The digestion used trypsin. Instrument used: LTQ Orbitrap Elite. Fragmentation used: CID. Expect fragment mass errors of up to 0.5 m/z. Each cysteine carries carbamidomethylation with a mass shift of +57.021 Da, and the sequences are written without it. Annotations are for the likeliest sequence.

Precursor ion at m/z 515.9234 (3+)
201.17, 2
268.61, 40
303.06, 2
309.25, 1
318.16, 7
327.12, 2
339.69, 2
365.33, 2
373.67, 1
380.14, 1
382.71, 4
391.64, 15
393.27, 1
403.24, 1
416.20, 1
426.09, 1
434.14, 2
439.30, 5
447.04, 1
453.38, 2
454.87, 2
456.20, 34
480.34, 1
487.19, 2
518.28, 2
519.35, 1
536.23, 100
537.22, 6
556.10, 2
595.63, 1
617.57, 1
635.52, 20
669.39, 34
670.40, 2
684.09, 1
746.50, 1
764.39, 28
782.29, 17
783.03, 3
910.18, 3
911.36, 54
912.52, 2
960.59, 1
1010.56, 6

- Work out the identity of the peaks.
  536.23 y4; 911.36 b10; 268.61 y4²⁺; 669.39 b8; 456.20 b10²⁺; 764.39 y6; 635.52 y5; 782.29 b9; 391.64 b9²⁺; 318.16 y5²⁺; 537.22 y4 M+1; 1010.56 b11; 518.28 y4-H2O; 556.10 b7; 912.52 b10 M+1; 670.40 b8 M+1

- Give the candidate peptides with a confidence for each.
  DPGGGGDLIEVPTYR (confidence 99%)

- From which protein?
  Lipoprotein (MXAN_5683, Q1D0K2, Myxococcus xanthus), residues 269 to 283.

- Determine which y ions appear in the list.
  y4, y5 and y6.

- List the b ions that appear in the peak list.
  b7, b8, b9, b10 and b11.